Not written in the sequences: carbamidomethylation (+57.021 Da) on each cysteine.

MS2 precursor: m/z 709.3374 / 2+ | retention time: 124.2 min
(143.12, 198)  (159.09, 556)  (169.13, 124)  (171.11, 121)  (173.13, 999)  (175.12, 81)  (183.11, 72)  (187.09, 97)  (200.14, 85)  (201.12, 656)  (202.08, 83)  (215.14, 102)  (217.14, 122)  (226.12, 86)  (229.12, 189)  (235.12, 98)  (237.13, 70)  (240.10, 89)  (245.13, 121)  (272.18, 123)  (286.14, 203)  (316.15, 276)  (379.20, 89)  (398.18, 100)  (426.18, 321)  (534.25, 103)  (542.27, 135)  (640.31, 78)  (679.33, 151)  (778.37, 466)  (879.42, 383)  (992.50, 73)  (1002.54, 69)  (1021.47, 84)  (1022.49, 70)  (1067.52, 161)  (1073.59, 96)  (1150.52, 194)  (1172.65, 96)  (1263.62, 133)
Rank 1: (pyro)-QQWITPFTNGDK
Probability correct: 0.90
Molecular formula: C65H92N16O20
Error: -5.0 ppm
Share of listed intensity explained: 30%
Bond coverage: 5 of 11
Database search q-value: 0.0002
Protein: Short-chain specific acyl-CoA dehydrogenase, mitochondrial (Acads, P15651)
Protein positions: 137-148
Observed mass: 1416.660 Da
Residues whose order the peaks leave open: Q1-Q2, P6-F7, T8-K12
Identified fragments: 159.09 = immonium W; 240.10 = b2; 398.18 = a3; 426.18 = b3; 534.25 = y5; 640.31 = b5; 778.37 = y7; 879.42 = y8; 992.50 = y9

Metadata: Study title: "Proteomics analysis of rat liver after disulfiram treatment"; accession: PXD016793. Species: Rattus norvegicus. Experimental condition: strain: Sprague-Dawley; material: liver; treatment: disulfiram; dose: 100 mg/kg body weight; medium: standard diet; time: 12 weeks. Proteolysis was carried out with trypsin. The fragmentation method was HCD, and the measurements were made on Q Exactive.